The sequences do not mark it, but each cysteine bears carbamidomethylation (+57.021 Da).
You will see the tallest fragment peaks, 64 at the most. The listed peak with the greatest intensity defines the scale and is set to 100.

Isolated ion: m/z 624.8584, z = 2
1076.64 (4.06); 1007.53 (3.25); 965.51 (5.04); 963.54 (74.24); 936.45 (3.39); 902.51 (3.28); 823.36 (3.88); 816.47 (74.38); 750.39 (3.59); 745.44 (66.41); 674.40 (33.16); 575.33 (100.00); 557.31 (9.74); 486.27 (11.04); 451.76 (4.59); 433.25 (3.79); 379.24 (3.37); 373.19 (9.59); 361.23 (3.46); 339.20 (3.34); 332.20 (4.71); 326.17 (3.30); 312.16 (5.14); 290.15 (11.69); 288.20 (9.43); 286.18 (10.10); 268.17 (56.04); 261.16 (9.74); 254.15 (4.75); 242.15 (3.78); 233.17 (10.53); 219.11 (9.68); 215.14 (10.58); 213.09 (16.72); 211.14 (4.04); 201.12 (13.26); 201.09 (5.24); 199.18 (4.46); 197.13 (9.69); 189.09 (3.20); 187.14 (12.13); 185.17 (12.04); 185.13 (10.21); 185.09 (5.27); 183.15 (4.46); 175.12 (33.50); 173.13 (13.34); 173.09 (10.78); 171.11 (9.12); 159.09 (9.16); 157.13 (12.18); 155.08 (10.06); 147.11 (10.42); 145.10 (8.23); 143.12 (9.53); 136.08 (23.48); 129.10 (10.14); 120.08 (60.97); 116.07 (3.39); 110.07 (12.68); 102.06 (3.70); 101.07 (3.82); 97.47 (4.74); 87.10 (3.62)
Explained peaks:
175.12 → y1 +R
745.44 → y7
816.47 → y8 +A
963.54 → y9 +F
1076.64 → y10 +I
173.09 → b2 +AT
286.18 → b3 +I
433.25 → b4 +F
575.33 → b6 +AA
674.40 → b7 +V
155.08 → b2-H2O
268.17 → b3-H2O
486.27 → b5-H2O
557.31 → b6-H2O
145.10 → a2
143.12 → int(AV-CO)
171.11 → int(AV)
187.14 → int(TI-CO)
197.13 → int(VP)
215.14 → int(TI)
219.11 → int(FA)
233.17 → int(IF-CO)
242.15 → int(AAV)
254.15 → int(VPG)
261.16 → int(IF)
290.15 → int(FAA)
332.20 → int(IFA)
339.20 → int(AAVP)
120.08 → immonium F
ID: ATIFAAVPGVFR (99%)
Modified residues: none
Elemental formula: C60H93N15O14
Intensity explained: 73%
Cleavages seen: 7 of 11

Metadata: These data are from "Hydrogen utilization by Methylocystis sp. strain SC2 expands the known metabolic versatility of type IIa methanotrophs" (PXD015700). Material from Methylocystis hydrogenophila was analysed. Sample details: strain: SC2; material: cells. Proteins were proteolysed with trypsin. Instrument of acquisition: Q Exactive.